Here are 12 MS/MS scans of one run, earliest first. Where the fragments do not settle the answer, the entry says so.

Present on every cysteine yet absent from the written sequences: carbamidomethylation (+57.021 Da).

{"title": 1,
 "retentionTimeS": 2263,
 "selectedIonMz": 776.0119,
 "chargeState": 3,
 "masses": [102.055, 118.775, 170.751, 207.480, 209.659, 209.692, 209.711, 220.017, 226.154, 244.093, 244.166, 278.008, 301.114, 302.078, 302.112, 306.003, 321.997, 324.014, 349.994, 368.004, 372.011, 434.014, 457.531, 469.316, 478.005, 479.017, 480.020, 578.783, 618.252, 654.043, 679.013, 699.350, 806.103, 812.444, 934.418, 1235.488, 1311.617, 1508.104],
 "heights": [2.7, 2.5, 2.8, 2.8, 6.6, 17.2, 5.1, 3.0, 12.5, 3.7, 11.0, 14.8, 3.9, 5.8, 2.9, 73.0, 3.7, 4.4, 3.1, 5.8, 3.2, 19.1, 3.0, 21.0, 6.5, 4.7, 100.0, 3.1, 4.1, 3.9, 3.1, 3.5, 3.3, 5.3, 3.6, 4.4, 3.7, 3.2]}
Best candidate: TREETETSGEDMM[Oxidation]IDDPKPK via the M+1 peak
How sure: 50%
Other candidates: TREETETSGEDM[Oxidation]MIDDPKPK via the M+1 peak [40%]
Localization is not certain.
Fragment assignments under the best match:
imm E 102.055
y2-18 226.154
y2 244.166
y4 469.316
b11(2+) 618.252
y7 812.444
b8 934.418
b11 1235.488

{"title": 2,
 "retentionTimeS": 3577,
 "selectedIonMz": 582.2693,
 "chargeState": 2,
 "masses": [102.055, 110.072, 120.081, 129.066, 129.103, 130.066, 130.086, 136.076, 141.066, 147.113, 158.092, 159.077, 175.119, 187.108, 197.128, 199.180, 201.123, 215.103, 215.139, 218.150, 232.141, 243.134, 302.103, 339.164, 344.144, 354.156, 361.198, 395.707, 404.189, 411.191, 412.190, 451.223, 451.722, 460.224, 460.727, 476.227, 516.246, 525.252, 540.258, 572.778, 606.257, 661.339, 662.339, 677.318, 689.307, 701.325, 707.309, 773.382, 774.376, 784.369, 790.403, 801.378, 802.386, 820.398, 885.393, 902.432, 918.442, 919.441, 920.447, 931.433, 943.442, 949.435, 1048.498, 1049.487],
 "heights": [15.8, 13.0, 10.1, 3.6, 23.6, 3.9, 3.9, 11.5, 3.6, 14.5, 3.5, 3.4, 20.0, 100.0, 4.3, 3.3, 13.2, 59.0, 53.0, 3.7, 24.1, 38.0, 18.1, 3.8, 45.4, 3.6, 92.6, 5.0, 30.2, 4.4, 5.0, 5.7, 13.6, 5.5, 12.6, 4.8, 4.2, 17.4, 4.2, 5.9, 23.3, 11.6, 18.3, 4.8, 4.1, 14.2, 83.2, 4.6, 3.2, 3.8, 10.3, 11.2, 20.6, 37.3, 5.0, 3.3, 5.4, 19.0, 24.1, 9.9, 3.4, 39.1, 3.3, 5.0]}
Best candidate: DVEITW[Oxidation]GDGR
How sure: 75%
Other candidates: other [25%]
Fragment assignments:
imm E 102.055
y1-17 158.092
y1 175.119
a2 187.108
IT-18 internal 197.128
b2 215.103
IT internal 215.139
y2 232.141
EI internal 243.134
b3 344.144
y6(2+) 354.156
y4 404.189
y9-17(2+) 516.246
b5-18 540.258
y5 606.257
y6-18 689.307
y6 707.309
y7-18 802.386
y7 820.398
y8-18 931.433
y8 949.435
y9 1048.498

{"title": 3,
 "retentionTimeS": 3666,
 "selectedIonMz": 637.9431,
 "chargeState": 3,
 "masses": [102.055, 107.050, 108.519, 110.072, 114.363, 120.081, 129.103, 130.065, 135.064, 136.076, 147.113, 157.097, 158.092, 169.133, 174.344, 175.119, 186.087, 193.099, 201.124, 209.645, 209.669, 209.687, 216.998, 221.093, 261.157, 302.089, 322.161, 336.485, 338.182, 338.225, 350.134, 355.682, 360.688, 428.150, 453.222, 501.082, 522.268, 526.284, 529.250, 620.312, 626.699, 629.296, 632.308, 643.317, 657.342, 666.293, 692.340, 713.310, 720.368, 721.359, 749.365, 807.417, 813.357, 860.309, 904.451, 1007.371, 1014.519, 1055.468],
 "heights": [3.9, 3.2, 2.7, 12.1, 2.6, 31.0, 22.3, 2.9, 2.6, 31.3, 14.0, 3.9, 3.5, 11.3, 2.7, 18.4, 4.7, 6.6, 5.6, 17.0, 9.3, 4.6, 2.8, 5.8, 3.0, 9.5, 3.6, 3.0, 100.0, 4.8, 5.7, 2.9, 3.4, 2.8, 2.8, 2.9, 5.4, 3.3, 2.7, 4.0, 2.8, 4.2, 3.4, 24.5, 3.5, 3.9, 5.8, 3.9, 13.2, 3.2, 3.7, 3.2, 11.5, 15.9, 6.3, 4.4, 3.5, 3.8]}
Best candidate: HFCDQGDFPSPTSYPR via the M+1 peak
How sure: 75%
Other candidates: other [25%]
Fragment assignments:
imm H 110.072
imm F 120.081
imm Y 136.076
y1-17 158.092
y1 175.119
y6(2+) 360.688
y4 522.268
y6 720.368
y8 904.451
b8 1007.371

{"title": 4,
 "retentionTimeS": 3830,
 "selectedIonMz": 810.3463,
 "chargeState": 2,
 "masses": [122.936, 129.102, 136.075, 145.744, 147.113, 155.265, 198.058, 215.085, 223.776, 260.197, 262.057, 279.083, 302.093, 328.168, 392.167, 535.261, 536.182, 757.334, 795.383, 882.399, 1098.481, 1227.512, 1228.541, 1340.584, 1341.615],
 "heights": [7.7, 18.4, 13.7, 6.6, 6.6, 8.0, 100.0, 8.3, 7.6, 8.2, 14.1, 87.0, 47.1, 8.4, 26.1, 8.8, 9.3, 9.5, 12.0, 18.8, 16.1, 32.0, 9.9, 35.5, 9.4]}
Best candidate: MM[Oxidation]IETDSPYCDIK via the M+1 peak
How sure: 90%
Other candidates: M[Oxidation]MIETDSPYCDIK via the M+1 peak [10%]
Localization is not certain.
Mods: oxidation on M2
Monoisotopic mass: 1617.6725 Da
Residues the ladder does not order: M1-M2, T5-D6, P8-Y9, C10-D11
Fragment assignments under the best match:
y1-18 129.102
imm Y 136.075
y1 147.113
b2-64 215.085
y2 260.197
b2 279.083
b3-64 328.168
b3 392.167
y4 535.261
PYCD internal 536.182
y6 795.383
y7 882.399
y9 1098.481
y10 1227.512
y11 1340.584

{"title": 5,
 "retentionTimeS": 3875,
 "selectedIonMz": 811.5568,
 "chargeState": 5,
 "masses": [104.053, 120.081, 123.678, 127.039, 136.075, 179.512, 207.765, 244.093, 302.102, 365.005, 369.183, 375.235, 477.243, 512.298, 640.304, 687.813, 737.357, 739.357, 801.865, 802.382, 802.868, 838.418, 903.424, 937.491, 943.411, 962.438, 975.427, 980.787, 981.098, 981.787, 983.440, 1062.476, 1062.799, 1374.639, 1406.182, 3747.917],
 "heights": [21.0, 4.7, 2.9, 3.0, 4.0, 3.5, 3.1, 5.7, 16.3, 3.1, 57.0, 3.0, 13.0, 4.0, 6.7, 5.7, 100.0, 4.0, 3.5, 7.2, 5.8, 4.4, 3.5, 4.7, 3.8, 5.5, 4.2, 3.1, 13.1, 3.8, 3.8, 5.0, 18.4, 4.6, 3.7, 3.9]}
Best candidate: NEMQGNHGVSYYPAHSLPVHQSYN[Deamidated]GNGMGGMPYSQSR via the M+1 peak
How sure: 25%
Other candidates: NEMQGNHGVSYYPAHSLPVHQSYNGN[Deamidated]GMGGMPYSQSR via the M+1 peak [25%]; other [50%]
Fragment assignments under the best match:
imm M 104.053
imm Y 136.075
b2 244.093
y6(2+) 369.183
y4 477.243
y5 640.304
y6 737.357
b17(2+) 943.411
b18-17(2+) 983.440

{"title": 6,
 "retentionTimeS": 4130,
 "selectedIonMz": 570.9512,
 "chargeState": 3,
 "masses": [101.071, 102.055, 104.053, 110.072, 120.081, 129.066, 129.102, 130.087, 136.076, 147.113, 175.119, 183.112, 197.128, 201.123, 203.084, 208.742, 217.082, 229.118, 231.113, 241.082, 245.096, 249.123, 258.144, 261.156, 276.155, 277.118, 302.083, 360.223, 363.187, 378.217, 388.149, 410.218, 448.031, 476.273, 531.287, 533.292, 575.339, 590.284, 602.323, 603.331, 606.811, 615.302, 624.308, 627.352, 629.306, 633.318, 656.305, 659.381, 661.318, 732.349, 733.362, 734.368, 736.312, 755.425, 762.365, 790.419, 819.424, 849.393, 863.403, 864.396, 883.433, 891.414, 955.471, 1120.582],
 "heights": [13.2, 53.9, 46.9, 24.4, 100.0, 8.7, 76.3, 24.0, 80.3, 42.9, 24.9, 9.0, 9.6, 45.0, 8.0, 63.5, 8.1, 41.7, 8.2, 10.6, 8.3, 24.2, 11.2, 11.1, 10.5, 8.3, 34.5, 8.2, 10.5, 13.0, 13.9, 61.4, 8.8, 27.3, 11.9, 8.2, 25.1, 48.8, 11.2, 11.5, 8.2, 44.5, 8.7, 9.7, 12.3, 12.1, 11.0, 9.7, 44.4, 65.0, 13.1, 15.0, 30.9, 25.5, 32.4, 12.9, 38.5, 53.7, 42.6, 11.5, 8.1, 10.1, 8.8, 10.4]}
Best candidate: KLEDEFEPM[Oxidation]VLSEK via the M+1 peak
How sure: 99%
Mods: oxidation on M9
Monoisotopic mass: 1708.8230 Da
Residues the ladder does not order: K1-E5, P8-M9
Fragment assignments:
imm E 102.055
imm M 104.053
imm F 120.081
y1-18 129.102
y1-17 130.087
y1 147.113
y2-18 258.144
y2 276.155
y3 363.187
y7-64(2+) 378.217
y7(2+) 410.218
y4 476.273
y5 575.339
b5 615.302
a6 734.368
y7-64 755.425
b6 762.365
y7 819.424
b7 891.414

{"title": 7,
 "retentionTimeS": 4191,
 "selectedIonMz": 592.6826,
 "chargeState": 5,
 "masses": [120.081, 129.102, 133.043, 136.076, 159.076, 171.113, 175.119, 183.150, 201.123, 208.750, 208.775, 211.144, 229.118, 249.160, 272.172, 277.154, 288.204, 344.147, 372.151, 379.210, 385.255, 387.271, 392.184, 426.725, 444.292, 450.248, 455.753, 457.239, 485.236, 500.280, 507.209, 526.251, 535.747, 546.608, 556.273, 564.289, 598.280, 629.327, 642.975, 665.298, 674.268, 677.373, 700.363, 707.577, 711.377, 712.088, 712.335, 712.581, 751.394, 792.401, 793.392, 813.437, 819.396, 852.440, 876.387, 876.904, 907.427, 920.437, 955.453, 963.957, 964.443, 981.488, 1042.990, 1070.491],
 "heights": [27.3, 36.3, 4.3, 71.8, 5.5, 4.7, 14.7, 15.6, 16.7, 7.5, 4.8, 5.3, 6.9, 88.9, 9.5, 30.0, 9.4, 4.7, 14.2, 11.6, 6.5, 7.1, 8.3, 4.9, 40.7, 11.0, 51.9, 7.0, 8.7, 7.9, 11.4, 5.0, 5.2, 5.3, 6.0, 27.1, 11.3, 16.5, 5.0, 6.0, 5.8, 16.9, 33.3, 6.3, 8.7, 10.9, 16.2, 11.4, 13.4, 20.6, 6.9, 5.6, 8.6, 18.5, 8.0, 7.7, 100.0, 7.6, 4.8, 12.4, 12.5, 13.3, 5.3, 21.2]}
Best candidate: IGEKGPEYGTSSDYKDHIETCFGVIR via the M+1 peak
How sure: 99%
Mods: only the fixed ones
Monoisotopic mass: 2957.3865 Da
Residues the ladder does not order: I1-G2, E3-E7, G9-T10, S12-D13, Y14-I18, C21-F22
Fragment assignments:
imm F 120.081
imm C(cam) 133.043
imm Y 136.076
b2 171.113
y1 175.119
y2 288.204
y3 387.271
y7(2+) 426.725
y4 444.292
y13(3+) 546.608
y16(3+) 642.975
b7 711.377
y6 751.394
y7 852.440
y15(2+) 920.437
y16-17(2+) 955.453
y16(2+) 963.957
y8 981.488
y18(2+) 1042.990

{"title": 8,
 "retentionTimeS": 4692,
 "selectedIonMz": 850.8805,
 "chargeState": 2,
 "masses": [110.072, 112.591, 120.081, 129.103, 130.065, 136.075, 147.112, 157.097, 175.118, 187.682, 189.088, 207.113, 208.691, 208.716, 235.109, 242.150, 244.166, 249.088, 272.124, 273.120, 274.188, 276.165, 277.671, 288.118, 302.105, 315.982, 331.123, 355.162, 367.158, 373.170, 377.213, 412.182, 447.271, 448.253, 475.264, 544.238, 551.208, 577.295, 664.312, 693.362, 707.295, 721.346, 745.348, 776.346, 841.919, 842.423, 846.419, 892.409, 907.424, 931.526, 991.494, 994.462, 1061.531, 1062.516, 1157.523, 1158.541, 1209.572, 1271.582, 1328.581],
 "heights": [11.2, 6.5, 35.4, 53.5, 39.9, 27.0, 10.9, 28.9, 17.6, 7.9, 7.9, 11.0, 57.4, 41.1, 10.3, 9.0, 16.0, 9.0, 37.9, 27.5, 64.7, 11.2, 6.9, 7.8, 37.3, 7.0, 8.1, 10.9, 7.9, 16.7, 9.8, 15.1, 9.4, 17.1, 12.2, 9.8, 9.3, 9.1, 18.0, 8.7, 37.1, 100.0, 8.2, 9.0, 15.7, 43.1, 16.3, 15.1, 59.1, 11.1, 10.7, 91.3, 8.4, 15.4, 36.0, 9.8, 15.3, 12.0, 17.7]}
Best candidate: [Carbamyl]-LDTGNYSWGSEATTR
How sure: 90%
Mods: carbamylation on the N-terminus
Monoisotopic mass: 1699.7438 Da
Residues the ladder does not order: G9-S10
Fragment assignments:
a1 129.103
imm Y 136.075
b1 157.097
y1 175.118
b2 272.124
TGN internal 273.120
y2 276.165
SEA internal 288.118
b3-18 355.162
b3 373.170
y3 377.213
b4-18 412.182
y4 448.253
b5 544.238
y5 577.295
b6 707.295
y7 721.346
y8 907.424
y9 994.462
y10 1157.523
y11 1271.582
y12 1328.581

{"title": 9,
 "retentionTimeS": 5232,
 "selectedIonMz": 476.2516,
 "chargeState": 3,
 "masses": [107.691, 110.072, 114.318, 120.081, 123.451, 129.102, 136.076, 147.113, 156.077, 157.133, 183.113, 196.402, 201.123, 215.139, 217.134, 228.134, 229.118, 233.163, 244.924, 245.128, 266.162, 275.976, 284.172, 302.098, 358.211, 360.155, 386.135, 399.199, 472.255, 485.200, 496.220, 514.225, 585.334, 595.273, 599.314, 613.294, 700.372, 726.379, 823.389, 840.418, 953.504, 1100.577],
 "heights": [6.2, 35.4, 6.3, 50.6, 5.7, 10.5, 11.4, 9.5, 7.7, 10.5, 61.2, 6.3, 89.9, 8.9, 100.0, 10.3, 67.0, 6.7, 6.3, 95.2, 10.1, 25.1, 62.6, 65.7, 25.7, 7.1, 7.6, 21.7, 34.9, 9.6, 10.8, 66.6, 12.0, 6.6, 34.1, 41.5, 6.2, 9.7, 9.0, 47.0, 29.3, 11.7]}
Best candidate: LDPFLNLVDDHK via the M+1 peak
How sure: 99%
Mods: none
Monoisotopic mass: 1424.7300 Da
Residues the ladder does not order: L1-D2
Fragment assignments:
imm H 110.072
imm F 120.081
y1-18 129.102
y1 147.113
a2 201.123
PF-28 internal 217.134
LN internal 228.134
b2 229.118
PF internal 245.128
y2-18 266.162
y2 284.172
PFL internal 358.211
DPF internal 360.155
y3 399.199
PFLN internal 472.255
y4-18 496.220
y4 514.225
y10(2+) 599.314
y5 613.294
b6 700.372
y6 726.379
y7-17 823.389
y7 840.418
y8 953.504
y9 1100.577

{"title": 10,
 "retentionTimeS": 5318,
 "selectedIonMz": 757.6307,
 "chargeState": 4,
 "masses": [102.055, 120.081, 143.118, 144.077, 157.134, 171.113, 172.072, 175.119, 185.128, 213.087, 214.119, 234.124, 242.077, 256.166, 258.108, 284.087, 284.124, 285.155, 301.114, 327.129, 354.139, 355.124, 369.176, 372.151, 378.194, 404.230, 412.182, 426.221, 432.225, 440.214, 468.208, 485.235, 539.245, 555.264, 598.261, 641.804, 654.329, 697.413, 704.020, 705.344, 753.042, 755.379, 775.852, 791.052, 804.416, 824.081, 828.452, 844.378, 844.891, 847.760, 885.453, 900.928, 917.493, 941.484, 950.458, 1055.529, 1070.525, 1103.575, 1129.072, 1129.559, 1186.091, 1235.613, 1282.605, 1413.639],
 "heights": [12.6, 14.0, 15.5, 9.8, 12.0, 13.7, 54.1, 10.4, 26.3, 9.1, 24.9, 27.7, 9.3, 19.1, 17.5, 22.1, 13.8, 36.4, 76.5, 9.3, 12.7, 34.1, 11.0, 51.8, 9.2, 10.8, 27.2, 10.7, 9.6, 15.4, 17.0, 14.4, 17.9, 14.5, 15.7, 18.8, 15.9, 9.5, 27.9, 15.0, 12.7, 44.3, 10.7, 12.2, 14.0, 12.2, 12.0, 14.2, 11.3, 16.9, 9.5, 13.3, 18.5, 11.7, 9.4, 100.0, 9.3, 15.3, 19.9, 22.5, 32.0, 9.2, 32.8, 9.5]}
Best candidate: NGEALAVNFPLVLHHMPDESVTVENHR via the M+2 peak
How sure: 99%
Mods: none
Monoisotopic mass: 3024.4876 Da
Residues the ladder does not order: N1-G2, P10-L11, P17-D18, S20-V21, N25-H26
Fragment assignments:
imm E 102.055
imm F 120.081
AV-28 internal 143.118
a2 144.077
AL-28 internal 157.134
AV internal 171.113
b2 172.072
y1 175.119
AL internal 185.128
PD internal 213.087
VN internal 214.119
ALA internal 256.166
GEA internal 258.108
b3-17 284.087
AVN internal 285.155
b3 301.114
b4-18 354.139
b4-17 355.124
b4 372.151
y6(2+) 378.194
y3 426.221
AVNF internal 432.225
b5-17 468.208
b5 485.235
b6-17 539.245
y4 555.264
y11(2+) 641.804
y5 654.329
PLVLHH internal 697.413
y18(3+) 704.020
y19(3+) 753.042
y6 755.379
y13(2+) 775.852
y20(3+) 791.052
y21(3+) 824.081
y14(2+) 844.378
y22(3+) 847.760
y23(3+) 885.453
y15(2+) 900.928
y8 941.484
y16(2+) 950.458
y18(2+) 1055.529
y9 1070.525
y19(2+) 1129.072
y20(2+) 1186.091
y21(2+) 1235.613
y11 1282.605
y12 1413.639

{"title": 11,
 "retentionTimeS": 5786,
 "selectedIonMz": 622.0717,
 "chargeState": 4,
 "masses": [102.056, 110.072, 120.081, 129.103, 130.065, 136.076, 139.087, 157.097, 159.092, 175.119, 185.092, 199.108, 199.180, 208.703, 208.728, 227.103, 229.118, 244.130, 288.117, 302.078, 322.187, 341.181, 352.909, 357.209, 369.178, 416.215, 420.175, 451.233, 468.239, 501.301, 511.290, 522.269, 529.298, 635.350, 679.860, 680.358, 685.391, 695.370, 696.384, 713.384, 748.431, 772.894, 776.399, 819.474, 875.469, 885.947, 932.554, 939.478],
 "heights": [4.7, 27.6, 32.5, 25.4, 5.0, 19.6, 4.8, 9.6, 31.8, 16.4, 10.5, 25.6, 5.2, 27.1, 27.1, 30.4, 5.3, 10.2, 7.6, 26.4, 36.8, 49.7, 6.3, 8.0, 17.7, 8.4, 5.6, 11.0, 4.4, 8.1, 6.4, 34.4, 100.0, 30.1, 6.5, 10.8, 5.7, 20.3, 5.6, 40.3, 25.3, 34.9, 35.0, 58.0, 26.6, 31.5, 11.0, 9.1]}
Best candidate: KDTALPSPEWSSDHIALLAEFR via the M+2 peak
How sure: 99%
Mods: none
Monoisotopic mass: 2482.2492 Da
Residues the ladder does not order: K1-D2, T3-A4, P6-S7, P8-E9, S11-D13
Fragment assignments:
imm E 102.056
imm H 110.072
imm F 120.081
PS-28 internal 157.097
imm W 159.092
y1 175.119
PS internal 185.092
b2-17 227.103
b2 244.130
DTA internal 288.117
y2 322.187
y9(3+) 357.209
b4 416.215
y3 451.233
a5 501.301
b5-18 511.290
y4 522.269
b5 529.298
y5 635.350
y12(2+) 679.860
y12(2+) isotope 680.358
a7 685.391
b7-18 695.370
b7 713.384
y6 748.431
y13(2+) 772.894
y7 819.474
y15(2+) 885.947
y8 932.554
b9 939.478

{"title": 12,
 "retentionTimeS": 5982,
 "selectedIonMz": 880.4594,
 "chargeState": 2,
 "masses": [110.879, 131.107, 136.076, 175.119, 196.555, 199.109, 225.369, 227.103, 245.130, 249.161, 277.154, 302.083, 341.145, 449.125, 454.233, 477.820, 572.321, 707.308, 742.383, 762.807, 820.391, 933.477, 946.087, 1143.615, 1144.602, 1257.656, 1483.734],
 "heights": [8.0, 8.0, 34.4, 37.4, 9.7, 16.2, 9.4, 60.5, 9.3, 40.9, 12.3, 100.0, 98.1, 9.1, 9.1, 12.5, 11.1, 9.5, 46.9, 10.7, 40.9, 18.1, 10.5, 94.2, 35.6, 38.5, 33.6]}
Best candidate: LYPENPLIIW[Dioxidation]ENAR
How sure: 85%
Other candidates: other [15%]
Mods: dioxidation on W10
Monoisotopic mass: 1758.8941 Da
Residues the ladder does not order: L1-Y2, P3-E4, P6-L7, W10-A13
Fragment assignments:
imm Y 136.076
y1 175.119
PE-28 internal 199.109
PE internal 227.103
a2 249.161
b2 277.154
PEN internal 341.145
y5 707.308
y12(2+) 742.383
y6 820.391
y7 933.477
y9 1143.615
y10 1257.656

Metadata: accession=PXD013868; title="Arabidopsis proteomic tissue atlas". Biological source: Arabidopsis thaliana. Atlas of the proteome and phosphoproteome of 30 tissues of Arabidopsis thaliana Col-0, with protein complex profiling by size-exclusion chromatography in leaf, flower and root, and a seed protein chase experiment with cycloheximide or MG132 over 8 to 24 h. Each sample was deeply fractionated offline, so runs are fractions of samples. Sample details: strain: Columbia-0; genotype: wild type. Protease used: trypsin. Fragment spectra were generated by HCD and measured on Q Exactive HF.